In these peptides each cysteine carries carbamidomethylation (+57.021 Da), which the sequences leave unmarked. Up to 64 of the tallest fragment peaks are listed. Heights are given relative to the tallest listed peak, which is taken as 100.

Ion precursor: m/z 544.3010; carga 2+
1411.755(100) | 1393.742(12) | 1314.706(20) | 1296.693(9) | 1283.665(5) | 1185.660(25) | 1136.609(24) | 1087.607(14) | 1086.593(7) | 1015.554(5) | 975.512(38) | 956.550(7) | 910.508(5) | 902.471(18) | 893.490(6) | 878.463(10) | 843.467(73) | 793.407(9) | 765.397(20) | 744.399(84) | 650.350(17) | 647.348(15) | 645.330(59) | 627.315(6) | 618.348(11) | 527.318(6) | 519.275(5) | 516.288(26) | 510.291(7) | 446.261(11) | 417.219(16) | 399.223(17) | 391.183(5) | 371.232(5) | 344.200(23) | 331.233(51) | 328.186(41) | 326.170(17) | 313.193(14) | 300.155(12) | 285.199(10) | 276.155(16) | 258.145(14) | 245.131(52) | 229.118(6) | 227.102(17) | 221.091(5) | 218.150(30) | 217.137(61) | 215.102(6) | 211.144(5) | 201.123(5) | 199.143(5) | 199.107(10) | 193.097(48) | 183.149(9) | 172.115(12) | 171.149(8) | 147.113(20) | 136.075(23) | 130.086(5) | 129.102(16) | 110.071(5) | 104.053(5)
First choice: MLVVEVANGR (secure)
Molecular formula: C46H82N14O14S
Cleavages seen: 6 of 9
Neutral mass: 1086.587 Da
Explained peaks: 744.40 [y7], 843.47 [y8], 217.14 [a2], 645.33 [y6], 245.13 [b2], 328.19 [VVE internal], 516.29 [y5], 344.20 [b3], 399.22 [VEVA internal], 417.22 [y4], 300.16 [EVA internal], 956.55 [y9], 627.32 [y6-H2O], 104.05 [imm. M]

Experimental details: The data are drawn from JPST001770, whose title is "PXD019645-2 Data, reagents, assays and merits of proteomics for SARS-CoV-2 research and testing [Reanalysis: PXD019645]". Proteins were proteolysed with trypsin. Instrument = Orbitrap Fusion Lumos.